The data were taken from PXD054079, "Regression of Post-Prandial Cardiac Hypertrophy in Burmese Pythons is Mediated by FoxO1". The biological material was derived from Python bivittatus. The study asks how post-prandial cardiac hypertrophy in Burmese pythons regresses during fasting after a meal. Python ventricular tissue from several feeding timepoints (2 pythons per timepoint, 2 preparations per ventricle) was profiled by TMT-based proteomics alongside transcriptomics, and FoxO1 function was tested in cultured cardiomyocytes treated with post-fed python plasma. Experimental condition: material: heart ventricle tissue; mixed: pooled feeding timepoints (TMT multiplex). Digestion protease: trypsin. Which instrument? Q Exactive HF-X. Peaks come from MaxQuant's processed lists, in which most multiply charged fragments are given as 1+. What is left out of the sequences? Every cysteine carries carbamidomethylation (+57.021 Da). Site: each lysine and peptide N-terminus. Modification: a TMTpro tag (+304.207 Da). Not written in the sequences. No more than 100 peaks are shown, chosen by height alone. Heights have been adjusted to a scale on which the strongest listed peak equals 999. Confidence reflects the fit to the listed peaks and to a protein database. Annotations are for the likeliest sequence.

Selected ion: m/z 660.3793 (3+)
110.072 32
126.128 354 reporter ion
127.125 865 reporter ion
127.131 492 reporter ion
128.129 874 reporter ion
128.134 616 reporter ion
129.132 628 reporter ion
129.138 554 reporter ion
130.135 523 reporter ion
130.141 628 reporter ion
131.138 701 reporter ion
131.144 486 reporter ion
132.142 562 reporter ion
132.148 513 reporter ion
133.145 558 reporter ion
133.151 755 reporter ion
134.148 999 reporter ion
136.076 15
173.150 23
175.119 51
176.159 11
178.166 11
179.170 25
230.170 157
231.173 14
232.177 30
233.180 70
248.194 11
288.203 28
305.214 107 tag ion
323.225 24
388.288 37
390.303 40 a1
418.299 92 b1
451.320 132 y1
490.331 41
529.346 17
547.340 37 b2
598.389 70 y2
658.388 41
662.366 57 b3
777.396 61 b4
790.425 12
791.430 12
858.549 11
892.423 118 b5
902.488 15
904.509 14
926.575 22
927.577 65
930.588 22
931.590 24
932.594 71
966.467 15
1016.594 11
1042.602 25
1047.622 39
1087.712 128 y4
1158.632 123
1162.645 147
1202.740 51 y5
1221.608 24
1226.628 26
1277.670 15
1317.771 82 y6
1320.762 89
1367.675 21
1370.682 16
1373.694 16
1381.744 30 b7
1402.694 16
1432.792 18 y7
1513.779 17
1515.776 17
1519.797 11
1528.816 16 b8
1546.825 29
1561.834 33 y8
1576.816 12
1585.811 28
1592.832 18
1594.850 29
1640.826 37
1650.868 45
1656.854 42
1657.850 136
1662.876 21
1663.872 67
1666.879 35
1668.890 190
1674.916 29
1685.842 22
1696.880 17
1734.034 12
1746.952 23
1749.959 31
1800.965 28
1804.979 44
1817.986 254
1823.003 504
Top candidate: LEDDDGKFK (0.99)
Mods: only the fixed ones | Error: -1.6 ppm | Matched intensity: 78% | Bonds covered: 7 of 8 | Source protein: Protein AHNAK2 isoform X1 (AHNAK2, A0A9F5IB33)